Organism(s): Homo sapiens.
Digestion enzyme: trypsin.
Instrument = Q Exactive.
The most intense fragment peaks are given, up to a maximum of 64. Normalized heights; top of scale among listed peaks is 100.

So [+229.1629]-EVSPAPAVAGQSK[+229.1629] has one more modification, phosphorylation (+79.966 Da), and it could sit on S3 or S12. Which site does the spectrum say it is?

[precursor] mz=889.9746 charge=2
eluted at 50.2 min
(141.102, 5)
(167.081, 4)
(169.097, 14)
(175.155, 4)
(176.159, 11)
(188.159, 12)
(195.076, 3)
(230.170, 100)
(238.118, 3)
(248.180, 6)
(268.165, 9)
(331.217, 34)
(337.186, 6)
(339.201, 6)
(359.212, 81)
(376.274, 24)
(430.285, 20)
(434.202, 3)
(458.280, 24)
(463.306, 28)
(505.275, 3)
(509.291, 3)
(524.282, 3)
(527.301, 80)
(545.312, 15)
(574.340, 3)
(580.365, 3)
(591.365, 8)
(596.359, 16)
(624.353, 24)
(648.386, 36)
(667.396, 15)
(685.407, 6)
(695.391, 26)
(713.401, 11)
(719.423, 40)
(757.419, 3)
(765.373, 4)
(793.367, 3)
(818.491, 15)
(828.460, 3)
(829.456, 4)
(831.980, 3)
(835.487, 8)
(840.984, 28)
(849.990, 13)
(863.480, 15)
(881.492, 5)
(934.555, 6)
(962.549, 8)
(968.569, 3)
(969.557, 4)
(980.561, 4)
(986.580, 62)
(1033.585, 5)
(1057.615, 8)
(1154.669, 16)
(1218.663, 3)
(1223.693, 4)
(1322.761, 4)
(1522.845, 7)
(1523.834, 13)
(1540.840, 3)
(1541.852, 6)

Agreement with y4 at 648.386, y5 at 719.423 and y8 at 986.580 is found for S3 but not for S12. Position of the modification: S3. Written out: [+229.1629]-EVS[+79.9663]PAPAVAGQSK[+229.1629].

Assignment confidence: high, 99%
Ions assigned: PA-CO internal at 141.102, PA internal at 169.097, cleaved tag at 230.170, PAV internal at 268.165, a1 at 331.217, PAPA internal at 337.186, APAV internal at 339.201, b1 at 359.212, y1 at 376.274, a2 at 430.285, b2 at 458.280, y2 at 463.306, PAVAGQ internal at 524.282, b3-H3PO4 at 527.301, y3-NH3 at 574.340, y3 at 591.365, b4-H3PO4 at 624.353, y4 at 648.386, b5-H3PO4 at 695.391, y5 at 719.423, a5 at 765.373, b5 at 793.367, y6 at 818.491, parent-H3PO4^2 at 840.984, b7-H3PO4 at 863.480, b8-H3PO4 at 962.549, y8-H2O at 968.569, y8-NH3 at 969.557, y8 at 986.580, b9-H3PO4 at 1033.585, y9 at 1057.615, y10 at 1154.669, b11-H3PO4 at 1218.663, y11-H3PO4 at 1223.693, y12-H3PO4 at 1322.761